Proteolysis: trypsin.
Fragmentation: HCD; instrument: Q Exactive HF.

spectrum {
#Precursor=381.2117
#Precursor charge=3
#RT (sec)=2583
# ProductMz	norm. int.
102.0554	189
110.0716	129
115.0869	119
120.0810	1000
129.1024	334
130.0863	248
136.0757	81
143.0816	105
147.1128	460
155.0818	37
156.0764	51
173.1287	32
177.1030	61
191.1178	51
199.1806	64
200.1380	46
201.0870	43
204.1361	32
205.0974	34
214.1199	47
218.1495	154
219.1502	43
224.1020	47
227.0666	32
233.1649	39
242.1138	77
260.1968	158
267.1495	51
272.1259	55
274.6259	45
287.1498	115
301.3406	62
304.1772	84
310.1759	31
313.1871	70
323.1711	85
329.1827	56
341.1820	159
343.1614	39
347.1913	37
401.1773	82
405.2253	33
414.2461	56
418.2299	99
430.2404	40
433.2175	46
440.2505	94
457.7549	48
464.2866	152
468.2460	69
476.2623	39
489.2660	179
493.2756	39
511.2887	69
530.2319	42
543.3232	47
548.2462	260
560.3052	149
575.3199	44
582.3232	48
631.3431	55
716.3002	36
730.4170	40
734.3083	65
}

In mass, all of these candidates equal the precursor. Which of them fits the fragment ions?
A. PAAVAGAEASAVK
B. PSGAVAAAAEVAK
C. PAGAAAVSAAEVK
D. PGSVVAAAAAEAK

D
Compare the matched b and y ions: 1 for A, 4 for B, 1 for C and 13 for D.

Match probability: 99%
Peaks accounted for: y1 = 147.11; y2 = 218.15; y3 = 347.19; y4 = 418.23; y5 = 489.27; y6 = 560.31; y7 = 631.34; b2 = 155.08; b3 = 242.11; b4 = 341.18; b5 = 440.25; b6 = 511.29; b7 = 582.32; y1-H2O = 129.10; y1-NH3 = 130.09; y2-H2O = 200.14; y3-H2O = 329.18; b3-H2O = 224.10; b4-H2O = 323.17; b6-H2O = 493.28; a3 = 214.12; a4 = 313.19; internal-AAE = 272.13; internal-AAAE = 343.16; imm E = 102.06; y2 M+1 = 219.15